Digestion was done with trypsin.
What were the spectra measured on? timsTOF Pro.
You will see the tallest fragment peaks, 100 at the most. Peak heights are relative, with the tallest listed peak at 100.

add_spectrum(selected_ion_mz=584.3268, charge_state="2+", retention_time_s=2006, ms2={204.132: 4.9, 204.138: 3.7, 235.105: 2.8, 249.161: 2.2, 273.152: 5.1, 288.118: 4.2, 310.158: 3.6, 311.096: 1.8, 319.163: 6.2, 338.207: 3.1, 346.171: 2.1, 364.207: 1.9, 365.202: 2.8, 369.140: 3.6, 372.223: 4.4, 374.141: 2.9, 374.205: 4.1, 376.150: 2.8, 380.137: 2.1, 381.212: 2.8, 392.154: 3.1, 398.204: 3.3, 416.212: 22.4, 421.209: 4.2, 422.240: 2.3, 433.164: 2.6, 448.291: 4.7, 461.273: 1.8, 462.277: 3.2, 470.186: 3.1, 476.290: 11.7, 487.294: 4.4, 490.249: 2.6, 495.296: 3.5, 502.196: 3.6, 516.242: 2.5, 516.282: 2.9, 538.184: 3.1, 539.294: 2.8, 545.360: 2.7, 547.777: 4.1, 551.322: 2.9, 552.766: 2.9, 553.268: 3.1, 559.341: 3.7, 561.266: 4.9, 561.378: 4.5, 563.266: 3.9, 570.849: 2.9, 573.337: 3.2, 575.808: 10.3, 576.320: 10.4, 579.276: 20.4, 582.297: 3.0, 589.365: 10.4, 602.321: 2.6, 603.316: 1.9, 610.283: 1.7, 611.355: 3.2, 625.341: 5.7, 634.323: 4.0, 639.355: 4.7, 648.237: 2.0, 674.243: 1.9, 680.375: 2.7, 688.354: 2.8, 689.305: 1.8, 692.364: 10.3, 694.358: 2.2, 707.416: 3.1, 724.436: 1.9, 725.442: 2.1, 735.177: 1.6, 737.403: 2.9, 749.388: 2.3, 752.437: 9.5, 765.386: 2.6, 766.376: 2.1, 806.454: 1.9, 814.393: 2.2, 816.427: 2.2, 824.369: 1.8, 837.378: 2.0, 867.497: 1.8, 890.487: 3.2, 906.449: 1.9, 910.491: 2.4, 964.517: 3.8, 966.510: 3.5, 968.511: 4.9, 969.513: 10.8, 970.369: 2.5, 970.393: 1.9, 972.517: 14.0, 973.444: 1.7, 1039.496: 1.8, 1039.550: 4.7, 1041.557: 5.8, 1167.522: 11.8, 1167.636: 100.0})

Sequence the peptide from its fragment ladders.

From precursor m/z 584.3268 and charge 2+, the neutral mass comes to 1166.639 Da.

Reading from the C-terminal end, the y series starts at water plus a proton (19.018):
y 319.163: +300.145 = an open gap
y 416.212: +97.049 = P
y 579.276: +163.064 = Y
y 692.364: +113.088 = L/I
y 968.511: +276.147 = a gap that may be L/I + Y (this step gives no order)
y 1039.550: +71.039 = A
Step from the last y ion to MH+: 128.10 = K

b ions read from the N-terminal end; the starting point is a proton (1.007):
b 476.290: +475.283 = an open gap
b 752.437: +276.147 = a gap that may be L/I + Y (this step gives no order)
b 964.517: +212.080 = a gap that may be D + P (this step gives no order)
Last b ion to MH+ minus water: 185.12 = a gap that may be G + K (this step gives no order)

Given the precursor mass, the b ion at 964.517 and the y ion at 319.163 break bonds that are 115.03 apart: a mass that would fit D

Combined: KA<276.147>LYP<115.03><185.12>. These steps give only the mass of each gap. I and L are not distinguished.

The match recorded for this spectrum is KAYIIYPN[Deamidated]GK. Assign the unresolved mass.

YI weighs 276.147, for the gap of 276.147.
N[Deamidated] weighs 115.027, for the gap of 115.03.
GK weighs 185.116, for the gap of 185.12.
Calculated mass 1166.634 Da; observed 1166.639 Da.

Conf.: 98%
Fragment ions: 319.16 (y3) | 376.15 (YPN[Deamidated] internal) | 398.20 (y4-H2O) | 416.21 (y4) | 448.29 (a4) | 476.29 (b4) | 487.29 (IIYP internal) | 575.81 (precursor-NH3++) | 579.28 (y5) | 692.36 (y6) | 752.44 (b6) | 964.52 (b8) | 968.51 (y8) | 1039.55 (y9)